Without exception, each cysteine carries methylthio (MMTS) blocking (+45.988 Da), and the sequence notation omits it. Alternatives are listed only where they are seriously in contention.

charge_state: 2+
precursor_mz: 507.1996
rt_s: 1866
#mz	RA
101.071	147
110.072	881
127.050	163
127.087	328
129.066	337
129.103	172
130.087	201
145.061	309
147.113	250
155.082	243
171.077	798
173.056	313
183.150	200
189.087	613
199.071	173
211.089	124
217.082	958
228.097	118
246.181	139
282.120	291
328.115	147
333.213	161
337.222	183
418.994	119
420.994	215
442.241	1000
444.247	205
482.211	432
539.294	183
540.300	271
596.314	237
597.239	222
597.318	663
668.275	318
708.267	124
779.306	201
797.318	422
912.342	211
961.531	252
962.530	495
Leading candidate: TDEAN[Deamidated]CSVK - 0.99
Molecular formula: C38H64N10O18S2 | Calculated monoisotopic mass: 1012.3841 Da | Precursor mass error: +0.5 ppm | Intensity explained: 36% | Bond coverage: 8 of 8 | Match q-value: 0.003 | Protein: Basement membrane-specific heparan sulfate proteoglycan core protein (Hspg2, Q05793) | Taxon: Mus musculus | Precursor neutral mass: 1012.385 Da | Order not fixed by the main ion series: none
Peak assignments: 129.103 -> y1-H2O; 130.087 -> y1-NH3; 147.113 -> y1; 189.087 -> a2; 199.071 -> b2-H2O; 217.082 -> b2; 246.181 -> y2; 328.115 -> b3-H2O; 333.213 -> y3; 482.211 -> y4; 597.239 -> y5; 668.275 -> y6; 779.306 -> y7-H2O; 797.318 -> y7; 912.342 -> y8

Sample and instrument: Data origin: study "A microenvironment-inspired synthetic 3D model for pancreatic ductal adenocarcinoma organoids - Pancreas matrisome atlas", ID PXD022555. Source organism: Mus musculus. Experimental condition: strain: C57BL/6; material: pancreas; health: normal; extract: extracellular matrix proteins. The sample was digested using trypsin. For these measurements the instrument was Q Exactive HF-X.